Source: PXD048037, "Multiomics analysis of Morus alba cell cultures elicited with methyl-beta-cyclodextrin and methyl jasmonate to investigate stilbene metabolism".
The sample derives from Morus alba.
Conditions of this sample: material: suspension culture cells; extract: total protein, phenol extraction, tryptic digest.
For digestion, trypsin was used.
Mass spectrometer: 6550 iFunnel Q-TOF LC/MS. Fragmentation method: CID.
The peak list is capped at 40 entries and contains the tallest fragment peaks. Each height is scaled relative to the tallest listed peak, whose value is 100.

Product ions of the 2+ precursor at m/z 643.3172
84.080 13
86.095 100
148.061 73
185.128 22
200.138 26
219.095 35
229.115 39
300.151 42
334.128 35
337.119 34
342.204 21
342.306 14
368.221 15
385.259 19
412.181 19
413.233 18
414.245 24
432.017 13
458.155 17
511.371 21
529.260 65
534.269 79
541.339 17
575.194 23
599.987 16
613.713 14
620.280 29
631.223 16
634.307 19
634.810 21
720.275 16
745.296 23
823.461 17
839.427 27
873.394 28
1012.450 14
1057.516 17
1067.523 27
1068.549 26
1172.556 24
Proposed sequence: LDLAC(+57.02)DLFYR - 90%
Modifications: carbamidomethylation on C5; Theoretical neutral mass: 1284.6173 Da; Precursor error: +2.0 ppm; Explained intensity: 32%; Cleavages seen: 4 of 9; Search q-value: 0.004; Protein: Pentatricopeptide repeat-containing protein (L484_023813, W9R581); Precursor neutral mass: 1284.620 Da; Stretches of unproven order: C5-R10
Assignments: 86.10 imm(L/I), 229.12 b2, 342.20 b3, 413.23 b4, 529.26 y8^2, 634.31 parent-H2O^2, 634.81 parent-NH3^2, 873.39 y6, 1057.52 y8, 1172.56 y9